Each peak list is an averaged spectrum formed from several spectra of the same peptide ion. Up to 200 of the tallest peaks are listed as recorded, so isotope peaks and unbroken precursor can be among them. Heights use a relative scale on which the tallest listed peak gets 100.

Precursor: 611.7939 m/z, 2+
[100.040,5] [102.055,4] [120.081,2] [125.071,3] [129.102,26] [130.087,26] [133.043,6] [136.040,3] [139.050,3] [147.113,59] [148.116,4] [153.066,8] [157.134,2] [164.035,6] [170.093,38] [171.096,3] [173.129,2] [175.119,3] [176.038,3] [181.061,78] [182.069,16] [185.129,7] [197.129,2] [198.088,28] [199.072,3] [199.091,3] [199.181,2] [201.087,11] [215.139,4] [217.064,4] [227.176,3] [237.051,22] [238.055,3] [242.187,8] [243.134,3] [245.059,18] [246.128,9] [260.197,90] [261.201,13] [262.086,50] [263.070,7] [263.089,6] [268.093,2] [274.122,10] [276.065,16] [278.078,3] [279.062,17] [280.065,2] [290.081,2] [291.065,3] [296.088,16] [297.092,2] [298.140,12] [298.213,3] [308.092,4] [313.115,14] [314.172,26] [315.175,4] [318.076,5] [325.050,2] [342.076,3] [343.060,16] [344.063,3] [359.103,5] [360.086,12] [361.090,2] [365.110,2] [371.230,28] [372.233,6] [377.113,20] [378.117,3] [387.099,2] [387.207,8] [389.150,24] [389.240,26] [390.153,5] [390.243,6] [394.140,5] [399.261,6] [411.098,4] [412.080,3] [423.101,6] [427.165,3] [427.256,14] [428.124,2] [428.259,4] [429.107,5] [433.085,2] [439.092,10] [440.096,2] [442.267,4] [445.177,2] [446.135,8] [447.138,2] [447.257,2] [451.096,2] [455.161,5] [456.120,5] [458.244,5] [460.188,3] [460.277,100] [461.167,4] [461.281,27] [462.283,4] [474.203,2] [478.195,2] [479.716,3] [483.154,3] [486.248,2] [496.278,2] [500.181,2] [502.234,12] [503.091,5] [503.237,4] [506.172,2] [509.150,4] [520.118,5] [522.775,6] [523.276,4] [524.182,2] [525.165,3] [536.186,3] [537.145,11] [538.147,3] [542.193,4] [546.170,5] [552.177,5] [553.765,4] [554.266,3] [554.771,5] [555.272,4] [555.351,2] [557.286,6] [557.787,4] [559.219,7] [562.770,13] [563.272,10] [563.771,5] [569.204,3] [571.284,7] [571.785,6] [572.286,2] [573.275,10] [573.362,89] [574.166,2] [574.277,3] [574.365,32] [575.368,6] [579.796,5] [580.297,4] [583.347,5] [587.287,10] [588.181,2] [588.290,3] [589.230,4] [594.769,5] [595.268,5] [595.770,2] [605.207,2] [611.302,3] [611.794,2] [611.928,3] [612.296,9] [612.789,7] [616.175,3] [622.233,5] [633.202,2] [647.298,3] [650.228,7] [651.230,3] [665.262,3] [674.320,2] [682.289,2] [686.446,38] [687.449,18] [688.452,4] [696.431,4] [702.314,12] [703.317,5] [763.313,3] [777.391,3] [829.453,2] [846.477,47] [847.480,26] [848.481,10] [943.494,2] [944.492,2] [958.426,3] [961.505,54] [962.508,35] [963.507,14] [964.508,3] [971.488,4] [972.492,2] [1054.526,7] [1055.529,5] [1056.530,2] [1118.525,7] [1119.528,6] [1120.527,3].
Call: NM[+15.9949]DC[+57.0215]IIAEIK (prob. 99%)
Chemical formula: C50H87N13O18S2
Share of listed intensity explained: 66%
Cleavages seen: 9 of 9
Fragment matches: 460.277 = y4, 260.197 = y2, 573.362 = y5, 147.113 = y1, 961.505 = y8, 262.086 = b2, 846.477 = y7, 686.446 = y6, 962.508 = y8 isotope, 574.365 = y5 isotope, 371.230 = y3-H2O, 198.088 = b2-CH4SO, 461.281 = y4 isotope, 847.480 = y7 isotope, 129.102 = y1-H2O, 130.087 = y1-NH3, 314.172 = int(IAE), 389.240 = y3, 389.150 = int(DC[+57.0215]I), 377.113 = b3, 687.449 = y6 isotope, 245.059 = b2-NH3, 276.065 = int(DC[+57.0215]), 427.256 = int(IIAE), 963.507 = y8 2nd isotope, 313.115 = b3-CH4SO, 261.201 = y2 isotope, 502.234 = int(DC[+57.0215]II), 360.086 = b3-NH3, 537.145 = b4, 201.087 = int(AE), 274.122 = int(C[+57.0215]I), 848.481 = y7 2nd isotope, 246.128 = int(C[+57.0215]I-CO), 242.187 = y2-H2O, 387.207 = int(C[+57.0215]II), 263.070 = int(M[+15.9949]D), 650.228 = b5, 185.129 = int(IA), 133.043 = imm(C(cam)), 575.368 = y5 2nd isotope, 390.243 = y3 isotope, 372.233 = y3-H2O isotope, 522.775 = y9-CH4SO++, 263.089 = b2 isotope, 423.101 = int(M[+15.9949]DC[+57.0215]), 579.796 = precursor-CH4SO++, 458.244 = int(C[+57.0215]IIA), 359.103 = b3-H2O, 520.118 = b4-NH3, 390.153 = int(DC[+57.0215]I) isotope, 622.233 = a5, 554.771 = y9++, 580.297 = precursor-CH4SO++ isotope, 315.175 = int(IAE) isotope, 462.283 = y4 2nd isotope, 102.055 = imm(E), 523.276 = y9-CH4SO++ isotope, 148.116 = y1 isotope, 442.267 = y4-H2O, 688.452 = y6 2nd isotope, 215.139 = int(EI-CO), 509.150 = a4, 428.259 = int(IIAE) isotope, 503.237 = int(DC[+57.0215]II) isotope, 555.272 = y9++ isotope, 378.117 = b3 isotope, 227.176 = int(II), 536.186 = int(M[+15.9949]DC[+57.0215]I), 538.147 = b4 isotope, 298.213 = int(IIA), 763.313 = b6, 243.134 = int(EI), 651.230 = b5 isotope, 199.091 = b2-CH4SO isotope, 964.508 = y8 3rd isotope, 633.202 = b5-NH3, 611.794 = precursor++, 829.453 = y7-NH3, 199.181 = int(II-CO), 157.134 = int(IA-CO), 943.494 = y8-H2O, 555.351 = y5-H2O, 361.090 = b3-NH3 isotope, 944.492 = y8-H2O isotope

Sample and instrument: Species sampled: Homo sapiens. Fragmentation mode: HCD.